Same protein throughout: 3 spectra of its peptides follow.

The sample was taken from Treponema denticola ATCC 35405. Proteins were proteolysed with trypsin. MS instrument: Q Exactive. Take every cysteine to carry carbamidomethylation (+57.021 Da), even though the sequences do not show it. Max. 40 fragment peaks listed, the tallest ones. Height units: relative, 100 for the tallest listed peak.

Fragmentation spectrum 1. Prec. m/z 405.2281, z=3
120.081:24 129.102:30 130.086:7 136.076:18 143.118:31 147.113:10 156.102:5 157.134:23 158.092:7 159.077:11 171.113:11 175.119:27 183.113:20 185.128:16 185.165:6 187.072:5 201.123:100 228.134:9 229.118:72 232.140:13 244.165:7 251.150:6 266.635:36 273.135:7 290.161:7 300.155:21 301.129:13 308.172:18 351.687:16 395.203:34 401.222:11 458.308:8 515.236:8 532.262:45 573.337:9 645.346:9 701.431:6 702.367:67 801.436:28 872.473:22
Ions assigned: 175.119 = y1; 232.140 = y2; 395.203 = y3; 532.262 = y4; 266.635 = y4++; 645.346 = y5; 702.367 = y6; 351.687 = y6++; 801.436 = y7; 401.222 = y7++; 872.473 = y8; 229.118 = b2; 158.092 = y1-NH3; 515.236 = y4-NH3; 201.123 = a2; 143.118 = int AV-CO; 157.134 = int LA-CO; 171.113 = int AV; 185.128 = int LA; 228.134 = int AVG; 251.150 = int IH; 273.135 = int HY-CO; 300.155 = int DLA; 301.129 = int HY; 308.172 = int GIH; 136.076 = Imm-Y
Top candidate: IDLAVGIHYGR
Match confidence: 99%

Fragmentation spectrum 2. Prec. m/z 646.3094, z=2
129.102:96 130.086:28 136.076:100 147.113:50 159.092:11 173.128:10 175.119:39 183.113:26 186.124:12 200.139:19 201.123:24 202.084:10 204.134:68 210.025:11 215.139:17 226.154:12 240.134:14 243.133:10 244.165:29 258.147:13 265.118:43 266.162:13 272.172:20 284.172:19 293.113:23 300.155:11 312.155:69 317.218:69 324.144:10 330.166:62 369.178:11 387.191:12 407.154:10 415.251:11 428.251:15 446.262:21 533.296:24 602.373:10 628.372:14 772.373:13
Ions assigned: 147.113 = y1; 284.172 = y2; 772.373 = y6; 293.113 = b2; 407.154 = b3; 129.102 = y1-H2O; 130.086 = y1-NH3; 266.162 = y2-H2O; 265.118 = a2; 136.076 = Imm-Y; 159.092 = Imm-W
Top candidate: YENINTSWHK
Match confidence: 99%

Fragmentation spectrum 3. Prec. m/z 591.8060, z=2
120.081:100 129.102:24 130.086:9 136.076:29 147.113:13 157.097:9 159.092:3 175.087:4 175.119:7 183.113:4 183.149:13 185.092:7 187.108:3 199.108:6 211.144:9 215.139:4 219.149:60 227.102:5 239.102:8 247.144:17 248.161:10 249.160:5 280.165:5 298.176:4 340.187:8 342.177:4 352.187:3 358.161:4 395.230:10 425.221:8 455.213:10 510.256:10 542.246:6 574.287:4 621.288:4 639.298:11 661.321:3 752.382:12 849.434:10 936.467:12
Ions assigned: 147.113 = y1; 248.161 = y2; 395.230 = y3; 510.256 = y4; 639.298 = y5; 752.382 = y6; 849.434 = y7; 425.221 = y7++; 936.467 = y8; 247.144 = b2; 129.102 = y1-H2O; 130.086 = y1-NH3; 621.288 = y5-H2O; 219.149 = a2; 157.097 = int SP-CO; 183.149 = int PL-CO; 185.092 = int SP; 187.108 = int VS; 211.144 = int PL; 280.165 = int SPL-H2O; 298.176 = int SPL; 340.187 = int PLE; 358.161 = int LED; 455.213 = int PLED; 120.081 = Imm-F
Top candidate: FVSPLEDFTK
Match confidence: 99%

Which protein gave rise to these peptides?
Adenylate/guanylate cyclase catalytic domain protein (TDE_0155, Q73RD4).

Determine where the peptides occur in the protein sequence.
FVSPLEDFTK (57-66), YENINTSWHK (70-79), IDLAVGIHYGR (532-542).

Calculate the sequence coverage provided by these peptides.
31 of 623 residues (5%).